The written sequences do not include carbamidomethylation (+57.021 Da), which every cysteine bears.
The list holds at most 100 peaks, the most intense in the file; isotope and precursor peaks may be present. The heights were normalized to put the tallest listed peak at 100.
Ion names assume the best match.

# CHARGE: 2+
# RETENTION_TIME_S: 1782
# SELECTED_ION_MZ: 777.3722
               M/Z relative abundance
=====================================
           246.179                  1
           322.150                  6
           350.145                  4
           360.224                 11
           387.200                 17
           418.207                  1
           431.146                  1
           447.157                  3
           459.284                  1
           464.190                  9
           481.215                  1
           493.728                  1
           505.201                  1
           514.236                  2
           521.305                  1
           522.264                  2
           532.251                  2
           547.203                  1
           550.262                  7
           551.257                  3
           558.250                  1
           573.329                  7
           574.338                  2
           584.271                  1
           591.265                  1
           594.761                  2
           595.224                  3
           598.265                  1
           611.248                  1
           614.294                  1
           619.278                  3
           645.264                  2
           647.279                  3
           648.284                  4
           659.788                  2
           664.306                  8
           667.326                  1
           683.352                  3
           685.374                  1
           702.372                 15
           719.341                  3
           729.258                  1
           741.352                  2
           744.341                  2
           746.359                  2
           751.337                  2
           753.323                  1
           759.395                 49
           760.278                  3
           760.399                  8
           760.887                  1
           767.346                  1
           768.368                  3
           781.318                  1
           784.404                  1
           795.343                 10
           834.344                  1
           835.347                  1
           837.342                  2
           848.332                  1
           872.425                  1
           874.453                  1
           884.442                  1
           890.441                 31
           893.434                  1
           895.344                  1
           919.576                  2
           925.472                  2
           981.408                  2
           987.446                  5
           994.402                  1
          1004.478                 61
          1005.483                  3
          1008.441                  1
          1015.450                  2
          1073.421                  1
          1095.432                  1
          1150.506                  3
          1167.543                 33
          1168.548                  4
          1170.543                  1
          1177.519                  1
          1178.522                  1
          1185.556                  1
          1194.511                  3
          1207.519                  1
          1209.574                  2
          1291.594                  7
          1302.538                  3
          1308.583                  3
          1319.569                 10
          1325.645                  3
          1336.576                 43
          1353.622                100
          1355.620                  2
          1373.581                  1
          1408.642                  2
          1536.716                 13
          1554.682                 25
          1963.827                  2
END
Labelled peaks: 1353.622 (y_11) | 1004.478 (y_9) | 759.395 (y_7) | 1336.576 (y_11-NH3) | 1167.543 (y_10) | 890.441 (y_8) | 387.200 (b_3) | 702.372 (y_6) | 360.224 (y_3) | 795.343 (b_6) | 464.190 (int. WYN) | 664.306 (b_5) | 760.399 (y_7 13C) | 550.262 (b_4) | 573.329 (y_5) | 987.446 (y_9-NH3) | 1168.548 (y_10 13C) | 350.145 (int. WY) | 1194.511 (b_10) | 1308.583 (b_11) | 1150.506 (y_10-NH3) | 1005.483 (y_9 13C) | 647.279 (b_5-NH3) | 768.368 (prec-H2O 2+) | 522.264 (a_4) | 532.251 (b_4-H2O) | 981.408 (b_8) | 1095.432 (b_9) | 767.346 (a_6) | 459.284 (y_4) | 834.344 (b_7-H2O) | 584.271 (y_10 2+) | 246.179 (y_2) | 493.728 (y_9-H2O 2+) | 872.425 (y_8-H2O) | 835.347 (b_7-H2O 13C)
Putative peptide: SIWYNMGENVNVK, firm, 99%
Modifications: none
Elemental formula: C69H104N18O21S
Error: -2.9 ppm
Explained intensity: 74%
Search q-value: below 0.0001
Precursor neutral mass: 1552.730 Da

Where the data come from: Taxonomy: Periconia digitata. Experimental condition: strain: Y3 (CNCM I-4278); material: mycelium. Cleavage enzyme: trypsin. Instrument for these spectra: timsTOF Pro.